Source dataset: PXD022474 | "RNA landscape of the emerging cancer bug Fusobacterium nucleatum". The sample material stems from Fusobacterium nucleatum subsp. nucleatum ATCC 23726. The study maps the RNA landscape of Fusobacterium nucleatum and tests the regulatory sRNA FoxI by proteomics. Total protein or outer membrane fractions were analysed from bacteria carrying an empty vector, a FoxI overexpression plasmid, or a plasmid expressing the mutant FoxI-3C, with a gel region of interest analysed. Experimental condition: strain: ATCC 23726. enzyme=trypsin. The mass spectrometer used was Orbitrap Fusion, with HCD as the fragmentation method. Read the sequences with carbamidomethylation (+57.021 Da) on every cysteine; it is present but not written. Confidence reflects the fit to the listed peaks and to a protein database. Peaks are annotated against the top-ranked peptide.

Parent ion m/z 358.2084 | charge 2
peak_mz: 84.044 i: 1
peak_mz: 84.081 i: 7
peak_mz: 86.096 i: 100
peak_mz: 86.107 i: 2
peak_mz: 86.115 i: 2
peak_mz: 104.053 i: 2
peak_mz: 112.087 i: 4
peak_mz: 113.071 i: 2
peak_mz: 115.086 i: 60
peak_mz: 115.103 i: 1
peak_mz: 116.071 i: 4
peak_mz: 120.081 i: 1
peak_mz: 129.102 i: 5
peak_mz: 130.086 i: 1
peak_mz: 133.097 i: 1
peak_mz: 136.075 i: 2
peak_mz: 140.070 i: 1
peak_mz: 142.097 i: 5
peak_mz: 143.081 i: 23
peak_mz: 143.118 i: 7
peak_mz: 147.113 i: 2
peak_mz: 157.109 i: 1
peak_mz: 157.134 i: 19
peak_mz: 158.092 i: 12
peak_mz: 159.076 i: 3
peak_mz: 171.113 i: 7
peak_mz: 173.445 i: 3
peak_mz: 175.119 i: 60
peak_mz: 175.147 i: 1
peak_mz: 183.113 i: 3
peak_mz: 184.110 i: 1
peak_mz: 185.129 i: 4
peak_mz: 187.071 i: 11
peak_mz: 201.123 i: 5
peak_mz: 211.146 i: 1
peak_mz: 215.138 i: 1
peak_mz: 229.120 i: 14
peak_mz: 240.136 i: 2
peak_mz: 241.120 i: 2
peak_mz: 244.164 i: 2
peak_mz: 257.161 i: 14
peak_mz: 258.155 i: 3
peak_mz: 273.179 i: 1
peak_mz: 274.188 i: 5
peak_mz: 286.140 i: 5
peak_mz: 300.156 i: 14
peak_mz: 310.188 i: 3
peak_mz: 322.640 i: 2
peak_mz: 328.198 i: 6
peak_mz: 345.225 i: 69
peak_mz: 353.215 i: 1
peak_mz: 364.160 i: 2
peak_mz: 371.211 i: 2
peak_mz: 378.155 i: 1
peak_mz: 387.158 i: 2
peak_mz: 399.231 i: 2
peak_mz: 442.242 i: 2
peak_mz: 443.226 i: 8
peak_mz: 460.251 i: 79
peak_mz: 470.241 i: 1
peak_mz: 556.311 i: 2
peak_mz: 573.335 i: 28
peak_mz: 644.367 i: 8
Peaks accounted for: imm L/I (86.096), y4+ (460.251), y3+ (345.225), y1+ (175.119), a2+ (115.086), y5+ (573.335), b2+ (143.081), AI-CO internal (157.134), y2-NH3+ (257.161), AID internal (300.156), ID internal (229.120), y1-NH3+ (158.092), DA internal (187.071), y4-NH3+ (443.226), y6+ (644.367), AV internal (171.113), AV-CO internal (143.118), y3-NH3+ (328.198), y2+ (274.188), DAV internal (286.140), ID-CO internal (201.123), AI internal (185.129), imm R-NH3 (112.087), DA-CO internal (159.076), y4-H2O+ (442.242), y5-NH3+ (556.311), y1-H2O+ (157.109)
Possible sequences:
1. AAIDAVR, firm, 99%
Mass error: -0.3 ppm
Matched intensity: 88%
Bond coverage: 6 of 6
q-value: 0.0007
From protein: Lactaldehyde reductase domain protein (dhaT, D5RDY5)
Protein positions: 86-92
Taxon: Fusobacterium nucleatum
Order taken from the database: none